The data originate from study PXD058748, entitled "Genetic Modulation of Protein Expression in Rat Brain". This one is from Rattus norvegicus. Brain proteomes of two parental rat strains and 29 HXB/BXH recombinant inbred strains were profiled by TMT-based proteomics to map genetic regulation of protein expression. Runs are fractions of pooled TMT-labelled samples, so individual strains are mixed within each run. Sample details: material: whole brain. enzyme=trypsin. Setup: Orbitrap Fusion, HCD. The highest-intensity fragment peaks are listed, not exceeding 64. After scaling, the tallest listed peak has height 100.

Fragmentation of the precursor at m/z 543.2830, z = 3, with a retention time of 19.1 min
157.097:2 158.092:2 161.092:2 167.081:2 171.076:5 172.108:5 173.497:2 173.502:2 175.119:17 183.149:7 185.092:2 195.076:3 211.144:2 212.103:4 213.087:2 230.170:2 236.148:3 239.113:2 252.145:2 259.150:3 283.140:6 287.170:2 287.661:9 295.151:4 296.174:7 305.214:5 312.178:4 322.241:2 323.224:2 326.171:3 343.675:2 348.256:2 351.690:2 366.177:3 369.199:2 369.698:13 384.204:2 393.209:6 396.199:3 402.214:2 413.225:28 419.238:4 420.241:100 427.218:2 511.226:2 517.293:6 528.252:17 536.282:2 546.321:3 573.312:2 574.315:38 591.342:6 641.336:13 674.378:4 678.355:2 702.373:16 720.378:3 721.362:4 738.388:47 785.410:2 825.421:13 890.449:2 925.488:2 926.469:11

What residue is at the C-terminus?
That is arginine (R).

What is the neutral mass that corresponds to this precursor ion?
It is 1626.827 Da, since (m/z − 1.00728) × 3 gives that value.

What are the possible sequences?
  [TMTpro]-DPGQTSPLDTHR 99%

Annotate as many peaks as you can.
157.10: SP-28 internal
158.09: y_1-17
167.08: SP-18 internal
175.12: y_1
183.15: PL-28 internal
185.09: SP internal
211.14: PL internal
239.11: TH internal
283.14: PGQ internal
295.15: y_2-17
305.21: cleaved tag
312.18: y_2
326.17: PLD internal
369.70: y_6^2+
396.20: y_3-17
413.23: y_3
420.24: b_1
427.22: PLDT internal
511.23: y_4-17
517.29: b_2
528.25: y_4
546.32: a_3
574.32: b_3
641.34: y_5
674.38: a_4
702.37: b_4
720.38: y_6-18
721.36: y_6-17
738.39: y_6
785.41: b_5-18
825.42: y_7
890.45: b_6
926.47: y_8

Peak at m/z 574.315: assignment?
The signal at m/z 574.315 corresponds to b_3, namely the first 3 residues (DPG), charge 1+.

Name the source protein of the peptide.
Pleckstrin homology domain containing A6 (Plekha6, A0A8I6AI30), residues 857 to 868.

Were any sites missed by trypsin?
The peptide contains none.